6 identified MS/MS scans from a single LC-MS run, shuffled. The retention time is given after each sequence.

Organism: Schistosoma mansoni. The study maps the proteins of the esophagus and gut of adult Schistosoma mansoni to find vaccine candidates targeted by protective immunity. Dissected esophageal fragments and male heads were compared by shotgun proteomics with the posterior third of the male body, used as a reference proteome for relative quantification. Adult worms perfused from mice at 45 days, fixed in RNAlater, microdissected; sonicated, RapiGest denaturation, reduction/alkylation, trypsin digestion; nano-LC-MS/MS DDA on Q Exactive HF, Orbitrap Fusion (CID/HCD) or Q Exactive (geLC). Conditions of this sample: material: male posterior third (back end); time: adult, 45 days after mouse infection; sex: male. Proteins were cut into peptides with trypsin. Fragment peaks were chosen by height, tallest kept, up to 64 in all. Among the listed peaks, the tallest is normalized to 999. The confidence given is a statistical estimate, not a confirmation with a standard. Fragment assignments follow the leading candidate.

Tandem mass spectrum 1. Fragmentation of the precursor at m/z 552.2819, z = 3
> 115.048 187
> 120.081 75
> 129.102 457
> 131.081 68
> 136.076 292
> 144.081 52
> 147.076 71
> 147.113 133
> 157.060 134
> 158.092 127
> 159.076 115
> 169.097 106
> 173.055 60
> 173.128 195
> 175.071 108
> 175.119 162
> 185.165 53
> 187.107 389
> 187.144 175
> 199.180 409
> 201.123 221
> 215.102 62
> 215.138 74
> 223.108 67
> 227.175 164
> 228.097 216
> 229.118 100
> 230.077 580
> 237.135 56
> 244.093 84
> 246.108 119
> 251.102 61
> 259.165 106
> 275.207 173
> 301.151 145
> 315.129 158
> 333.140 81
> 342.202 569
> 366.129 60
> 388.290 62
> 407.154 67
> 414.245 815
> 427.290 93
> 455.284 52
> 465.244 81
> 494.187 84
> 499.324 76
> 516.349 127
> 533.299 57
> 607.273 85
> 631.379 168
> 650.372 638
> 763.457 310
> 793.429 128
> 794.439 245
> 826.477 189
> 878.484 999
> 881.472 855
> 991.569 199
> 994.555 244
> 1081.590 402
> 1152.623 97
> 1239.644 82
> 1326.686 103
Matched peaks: b2 = 115.05; y1-H2O = 129.10; Y immonium = 136.08; y1 = 147.11; int SSA-H2O = 228.10; b3 = 230.08; int SSA = 246.11; y2 = 275.21; int SSAS = 333.14; int SYD = 366.13; y3 = 388.29; int YDQ = 407.15; int SYDQ = 494.19; y4-NH3 = 499.32; y4 = 516.35; y5 = 631.38; y6 = 794.44; y7 = 881.47; y8 = 994.56; y9 = 1081.59; y10 = 1152.62; y12 = 1326.69
Hits:
* GGDVSSASLSYDQLKK [near certain]
Likely interfering peptide: LLDIVHPAAR, 2+, precursor 552.83. Ions: y1 = 175.12; b2 = 227.18; b3 = 342.20; y4 = 414.25; b4 = 455.28; y6 = 650.37; y7 = 763.46; y8 = 878.48; y9 = 991.57
tR = 59.0 min

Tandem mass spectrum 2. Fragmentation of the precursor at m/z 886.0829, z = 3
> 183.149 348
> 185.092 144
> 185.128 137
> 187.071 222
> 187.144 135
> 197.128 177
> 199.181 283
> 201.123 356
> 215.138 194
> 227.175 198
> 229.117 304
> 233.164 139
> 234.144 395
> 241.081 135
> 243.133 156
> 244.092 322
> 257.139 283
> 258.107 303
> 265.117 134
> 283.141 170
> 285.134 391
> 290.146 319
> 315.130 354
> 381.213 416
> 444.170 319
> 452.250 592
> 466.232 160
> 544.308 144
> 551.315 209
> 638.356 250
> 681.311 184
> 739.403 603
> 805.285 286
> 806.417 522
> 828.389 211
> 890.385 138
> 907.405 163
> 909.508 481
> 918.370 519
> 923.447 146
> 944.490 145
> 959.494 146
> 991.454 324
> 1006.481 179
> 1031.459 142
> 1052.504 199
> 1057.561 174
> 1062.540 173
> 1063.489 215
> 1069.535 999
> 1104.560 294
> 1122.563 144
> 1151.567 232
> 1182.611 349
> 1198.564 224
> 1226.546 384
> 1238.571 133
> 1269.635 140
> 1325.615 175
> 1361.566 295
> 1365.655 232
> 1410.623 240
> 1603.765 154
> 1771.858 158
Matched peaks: b2 = 187.07; y2 = 234.14; b3 = 315.13; y3 = 381.21; b4 = 444.17; y4 = 452.25; y5 = 551.32; y6 = 638.36; y7 = 739.40; b8-H2O = 890.39; y9 = 909.51; y10-NH3 = 1052.50; y10 = 1069.54; y11 = 1182.61; b12 = 1361.57; b13-CH4SO = 1410.62
Hits:
* ADQEIGM[Oxidation]FSHDNIIC[Carbamidomethyl]GITSVAFSK [near certain]
tR = 160.6 min

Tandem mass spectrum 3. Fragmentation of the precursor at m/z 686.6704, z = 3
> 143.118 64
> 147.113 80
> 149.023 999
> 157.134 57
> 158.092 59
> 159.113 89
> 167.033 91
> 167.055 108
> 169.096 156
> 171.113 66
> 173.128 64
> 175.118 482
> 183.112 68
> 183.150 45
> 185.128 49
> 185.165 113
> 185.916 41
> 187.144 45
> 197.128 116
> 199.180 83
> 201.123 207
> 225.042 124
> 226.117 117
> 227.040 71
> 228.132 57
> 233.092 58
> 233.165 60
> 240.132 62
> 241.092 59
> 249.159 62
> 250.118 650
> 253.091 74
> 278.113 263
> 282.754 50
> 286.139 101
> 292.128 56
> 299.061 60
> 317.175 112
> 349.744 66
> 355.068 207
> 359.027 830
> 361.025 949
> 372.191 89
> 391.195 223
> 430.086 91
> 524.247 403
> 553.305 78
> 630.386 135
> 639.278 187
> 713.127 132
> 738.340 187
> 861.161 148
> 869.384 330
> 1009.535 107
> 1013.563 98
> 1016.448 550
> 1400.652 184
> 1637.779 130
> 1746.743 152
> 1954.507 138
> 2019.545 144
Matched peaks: y1-NH3 = 158.09; y1 = 175.12; a2 = 250.12; b2 = 278.11; int AVD = 286.14; b3 = 391.20; y4 = 524.25; y5 = 639.28; y6 = 738.34; y7 = 869.38; y8 = 1016.45; y12 = 1400.65
Hits:
* NYIPAVDGLVFMVDAYDR [near certain]
tR = 197.8 min

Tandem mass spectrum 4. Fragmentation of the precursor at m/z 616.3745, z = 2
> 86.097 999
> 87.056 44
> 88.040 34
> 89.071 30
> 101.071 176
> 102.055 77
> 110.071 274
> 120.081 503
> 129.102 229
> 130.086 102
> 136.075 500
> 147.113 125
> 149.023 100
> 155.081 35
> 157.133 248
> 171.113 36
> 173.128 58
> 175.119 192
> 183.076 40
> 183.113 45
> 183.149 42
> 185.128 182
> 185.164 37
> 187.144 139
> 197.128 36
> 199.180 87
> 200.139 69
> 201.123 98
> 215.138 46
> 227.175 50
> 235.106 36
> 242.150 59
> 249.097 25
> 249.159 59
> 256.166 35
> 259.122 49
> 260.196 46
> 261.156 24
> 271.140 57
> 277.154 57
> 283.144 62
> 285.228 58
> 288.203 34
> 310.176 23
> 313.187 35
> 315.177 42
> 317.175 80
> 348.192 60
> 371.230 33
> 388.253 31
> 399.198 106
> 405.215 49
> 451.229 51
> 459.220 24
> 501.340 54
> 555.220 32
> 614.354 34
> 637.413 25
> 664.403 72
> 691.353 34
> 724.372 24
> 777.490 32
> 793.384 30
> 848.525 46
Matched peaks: L/I immonium = 86.10; Q immonium = 101.07; y1-H2O = 129.10; y1-NH3 = 130.09; Y immonium = 136.08; y1 = 147.11; a2 = 157.13; b2 = 185.13; int LQ = 242.15; int IY-CO = 249.16; b3 = 256.17; y2 = 260.20; int AQA = 271.14; int IY = 277.15; int LAQ = 313.19; int AIY = 348.19; y3-NH3 = 371.23; y3 = 388.25; int YLQ = 405.22; y4 = 501.34; y5 = 664.40; y6 = 777.49; y7 = 848.53
Hits:
* ALAQAIYLQIK [near certain]
tR = 112.7 min

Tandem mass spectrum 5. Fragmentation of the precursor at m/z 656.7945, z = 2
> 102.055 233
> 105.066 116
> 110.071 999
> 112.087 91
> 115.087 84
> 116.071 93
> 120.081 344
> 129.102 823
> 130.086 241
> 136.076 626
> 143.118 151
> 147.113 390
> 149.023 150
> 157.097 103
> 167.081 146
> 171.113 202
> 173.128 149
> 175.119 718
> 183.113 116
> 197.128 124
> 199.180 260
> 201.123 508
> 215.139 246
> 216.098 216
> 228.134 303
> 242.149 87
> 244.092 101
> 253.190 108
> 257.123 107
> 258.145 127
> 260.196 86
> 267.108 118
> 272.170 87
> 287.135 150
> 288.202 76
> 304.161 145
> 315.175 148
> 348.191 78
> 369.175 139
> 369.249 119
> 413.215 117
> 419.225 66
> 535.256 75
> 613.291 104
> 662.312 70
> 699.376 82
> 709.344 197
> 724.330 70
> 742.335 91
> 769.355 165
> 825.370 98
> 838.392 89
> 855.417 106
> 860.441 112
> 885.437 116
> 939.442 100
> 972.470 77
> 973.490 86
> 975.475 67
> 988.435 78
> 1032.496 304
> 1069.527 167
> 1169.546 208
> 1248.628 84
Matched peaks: E immonium = 102.06; H immonium = 110.07; y1-H2O = 129.10; y1-NH3 = 130.09; y1 = 147.11; y2-H2O = 258.15; y3 = 413.22; y5 = 613.29; y6-H2O = 724.33; y6 = 742.34; y7-NH3 = 838.39; y7 = 855.42
Hits:
* [Gln->pyro-Glu]-QMSQLEAEHEK [near certain]
tR = 48.6 min

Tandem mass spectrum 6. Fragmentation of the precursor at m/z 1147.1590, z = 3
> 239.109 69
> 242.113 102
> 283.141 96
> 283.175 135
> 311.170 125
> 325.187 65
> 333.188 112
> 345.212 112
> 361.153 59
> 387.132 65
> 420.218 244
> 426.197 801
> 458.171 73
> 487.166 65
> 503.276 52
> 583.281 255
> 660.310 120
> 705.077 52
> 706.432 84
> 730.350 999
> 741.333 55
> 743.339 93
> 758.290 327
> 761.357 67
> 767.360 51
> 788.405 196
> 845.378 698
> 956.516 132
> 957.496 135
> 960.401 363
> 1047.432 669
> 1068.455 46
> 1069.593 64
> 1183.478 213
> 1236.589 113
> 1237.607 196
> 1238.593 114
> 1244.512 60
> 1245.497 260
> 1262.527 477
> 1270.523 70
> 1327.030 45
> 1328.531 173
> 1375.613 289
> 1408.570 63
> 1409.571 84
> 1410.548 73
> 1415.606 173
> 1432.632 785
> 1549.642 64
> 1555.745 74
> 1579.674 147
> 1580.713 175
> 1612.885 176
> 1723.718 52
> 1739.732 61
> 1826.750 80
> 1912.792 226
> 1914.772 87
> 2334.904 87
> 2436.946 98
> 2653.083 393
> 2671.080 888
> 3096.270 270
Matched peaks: y5-H2O²⁺ = 283.14; int PGGV = 311.17; int IPGG = 325.19; y3 = 333.19; y4 = 420.22; int PGGVD = 426.20; y5 = 583.28; y6 = 730.35; int PHTC[Carbamidomethyl]FD = 758.29; y7 = 845.38; y8 = 960.40; y9 = 1047.43; y11-H2O = 1244.51; y11-NH3 = 1245.50; y11 = 1262.53; y23-H2O²⁺ = 1327.03; y12 = 1375.61; y13-NH3 = 1415.61; y13 = 1432.63; y15 = 1739.73; y16 = 1826.75; y21 = 2436.95; y23-H2O = 2653.08; y23 = 2671.08; y28 = 3096.27
Hits:
* MVIPGGVDPHTC[Carbamidomethyl]FDSSC[Carbamidomethyl]FGLNTSDDFYSGTR [near certain]
tR = 164.9 min